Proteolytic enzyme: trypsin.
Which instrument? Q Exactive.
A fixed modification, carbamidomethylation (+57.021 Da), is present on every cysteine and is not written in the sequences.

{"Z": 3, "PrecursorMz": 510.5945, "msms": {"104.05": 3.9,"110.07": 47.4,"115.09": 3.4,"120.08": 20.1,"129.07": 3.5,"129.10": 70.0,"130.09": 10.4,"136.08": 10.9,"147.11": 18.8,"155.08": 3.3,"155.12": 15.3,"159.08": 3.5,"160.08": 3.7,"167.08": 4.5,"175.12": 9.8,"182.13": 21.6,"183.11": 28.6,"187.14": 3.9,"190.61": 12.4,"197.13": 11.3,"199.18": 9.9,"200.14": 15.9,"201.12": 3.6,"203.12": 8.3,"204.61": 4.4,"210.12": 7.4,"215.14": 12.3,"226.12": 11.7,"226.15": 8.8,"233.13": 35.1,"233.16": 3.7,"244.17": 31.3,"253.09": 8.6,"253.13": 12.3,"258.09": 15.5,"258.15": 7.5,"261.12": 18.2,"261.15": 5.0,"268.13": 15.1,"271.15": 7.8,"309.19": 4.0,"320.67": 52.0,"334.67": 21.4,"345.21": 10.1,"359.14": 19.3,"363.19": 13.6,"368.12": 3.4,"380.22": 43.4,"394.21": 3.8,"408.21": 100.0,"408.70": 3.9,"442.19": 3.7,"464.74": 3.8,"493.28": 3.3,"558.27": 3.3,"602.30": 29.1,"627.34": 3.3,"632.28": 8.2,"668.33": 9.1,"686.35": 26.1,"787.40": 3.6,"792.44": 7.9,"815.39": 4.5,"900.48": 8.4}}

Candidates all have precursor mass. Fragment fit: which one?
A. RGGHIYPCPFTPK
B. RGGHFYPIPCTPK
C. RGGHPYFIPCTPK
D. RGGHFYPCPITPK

C fits best. Matching b and y ions: 7 for A, 9 for B, 12 for C and 7 for D.

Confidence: almost certain, 99%
Peak identities: b(4) at 408.21 | y(1)-H2O at 129.10 | immonium H at 110.07 | a(4) at 380.22 | y(2) at 244.17 | y(5) at 602.30 | b(6)²⁺ at 334.67 | immonium F at 120.08 | internal PCT at 359.14 | y(1) at 147.11 | b(5)²⁺ at 253.13 | immonium Y at 136.08 | y(1)-NH3 at 130.09 | y(3) at 345.21 | b(6) at 668.33 | y(2)-H2O at 226.15 | b(3) at 271.15 | b(7) at 815.39 | b(4)²⁺ at 204.61 | b(8)²⁺ at 464.74 | a(7) at 787.40